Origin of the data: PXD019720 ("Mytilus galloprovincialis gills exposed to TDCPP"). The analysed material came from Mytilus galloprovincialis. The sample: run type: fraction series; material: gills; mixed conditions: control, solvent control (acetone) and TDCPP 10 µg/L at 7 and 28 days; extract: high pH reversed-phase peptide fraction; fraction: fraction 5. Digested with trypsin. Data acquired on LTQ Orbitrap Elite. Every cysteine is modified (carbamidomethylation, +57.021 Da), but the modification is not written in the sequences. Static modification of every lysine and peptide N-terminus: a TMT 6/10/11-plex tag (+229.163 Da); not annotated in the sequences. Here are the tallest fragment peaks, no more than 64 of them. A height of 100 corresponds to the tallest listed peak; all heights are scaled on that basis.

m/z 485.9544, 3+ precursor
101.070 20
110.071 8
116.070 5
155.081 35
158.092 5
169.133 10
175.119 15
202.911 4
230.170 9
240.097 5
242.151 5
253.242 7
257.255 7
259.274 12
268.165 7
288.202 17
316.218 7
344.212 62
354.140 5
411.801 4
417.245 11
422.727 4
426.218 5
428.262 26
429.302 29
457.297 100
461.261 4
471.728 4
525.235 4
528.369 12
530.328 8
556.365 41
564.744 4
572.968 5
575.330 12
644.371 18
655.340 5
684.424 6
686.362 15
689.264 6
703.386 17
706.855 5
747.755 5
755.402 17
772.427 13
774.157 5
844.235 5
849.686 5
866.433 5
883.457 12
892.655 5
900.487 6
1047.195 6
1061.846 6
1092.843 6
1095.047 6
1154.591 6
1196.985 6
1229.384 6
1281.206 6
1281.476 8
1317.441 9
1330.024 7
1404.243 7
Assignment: NLVQQNIELR
Chance of being right: 99%
Also possible: none close
Mods: only the fixed ones; Elemental formula: C60[13C]4H111N18[15N]O19; Calculated mass: 1454.8408 Da; Share of listed intensity explained: 54%; Protein match: Rootletin (MGAL_10B030738, A0A8B6DTX0); Residues: 160-169; Species: Mytilus galloprovincialis; Residues the ladder does not order: none
Ions assigned: y1 (175.119); y2 (288.202); y3 (417.245); y4 (530.328); y5 (644.371); y6 (772.427); y7 (900.487); b1 (344.212); b2 (457.297); b3 (556.365); b4 (684.424); y1-NH3 (158.092); y6-NH3 (755.402); y7-NH3 (883.457); a1 (316.218); a2 (429.302); a3 (528.369); imm Q (101.070); whole tag (230.170)